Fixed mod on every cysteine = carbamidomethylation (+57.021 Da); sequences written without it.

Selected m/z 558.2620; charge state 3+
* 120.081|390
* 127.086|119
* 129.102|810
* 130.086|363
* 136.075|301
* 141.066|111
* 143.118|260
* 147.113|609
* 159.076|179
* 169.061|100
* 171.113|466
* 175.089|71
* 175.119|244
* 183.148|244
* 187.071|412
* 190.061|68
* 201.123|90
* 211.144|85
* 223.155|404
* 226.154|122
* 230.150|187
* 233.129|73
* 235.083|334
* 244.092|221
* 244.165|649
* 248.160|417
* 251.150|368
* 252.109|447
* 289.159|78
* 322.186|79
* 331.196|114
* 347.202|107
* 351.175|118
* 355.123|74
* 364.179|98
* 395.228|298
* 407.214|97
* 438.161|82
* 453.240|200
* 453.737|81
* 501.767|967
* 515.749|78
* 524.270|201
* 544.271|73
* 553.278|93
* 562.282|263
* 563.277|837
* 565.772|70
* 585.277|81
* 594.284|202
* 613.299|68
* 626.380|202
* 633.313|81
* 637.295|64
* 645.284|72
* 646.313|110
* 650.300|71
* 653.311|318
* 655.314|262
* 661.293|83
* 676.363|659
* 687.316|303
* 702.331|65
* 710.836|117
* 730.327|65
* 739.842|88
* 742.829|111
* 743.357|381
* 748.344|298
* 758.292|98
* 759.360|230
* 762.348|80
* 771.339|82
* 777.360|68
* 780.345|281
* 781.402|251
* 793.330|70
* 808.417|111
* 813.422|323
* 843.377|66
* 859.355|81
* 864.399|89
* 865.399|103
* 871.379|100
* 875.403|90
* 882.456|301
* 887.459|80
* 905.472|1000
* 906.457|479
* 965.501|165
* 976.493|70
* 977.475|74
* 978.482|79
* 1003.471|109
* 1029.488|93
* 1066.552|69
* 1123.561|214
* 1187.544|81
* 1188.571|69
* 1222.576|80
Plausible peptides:
1. LGEGEGTM(ox)TKEEFTK, 0.99
PTMs: oxidation on M8; Elemental formula: C70H113N17O28S; Mass error: -1.2 ppm; Intensity explained: 35%; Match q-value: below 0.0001; Protein: SNX5_6_32 (MEDL_42952, A0A8S3TG69); Protein's organism: Mytilus edulis; Neutral mass: 1671.764 Da; Stretches of unproven order: G4-E5
Identified fragments: 147.113 y1, 248.160 y2, 395.228 y3, 524.270 y4, 653.311 y5, 781.402 y6, 882.456 y7, 1029.488 y8, 565.772 y9++, 594.284 y10++, 687.316 y12++, 780.345 y14++, 171.113 b2, 129.102 y1-H2O, 130.086 y1-NH3, 230.150 y2-H2O, 1123.561 y10-CH4SO, 562.282 y10-CH4SO++, 585.277 y10-H2O++, 655.314 y12-CH4SO++, 742.829 y13-H2O++, 748.344 y14-CH4SO++, 771.339 y14-H2O++, 143.118 a2, 244.092 int GEG, 120.081 immonium F

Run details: The biological source of the sample is Mytilus edulis. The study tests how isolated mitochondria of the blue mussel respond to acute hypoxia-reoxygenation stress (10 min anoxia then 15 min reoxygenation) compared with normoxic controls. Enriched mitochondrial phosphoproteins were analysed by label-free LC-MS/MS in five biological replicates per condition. enzyme=trypsin. The data come from Q Exactive.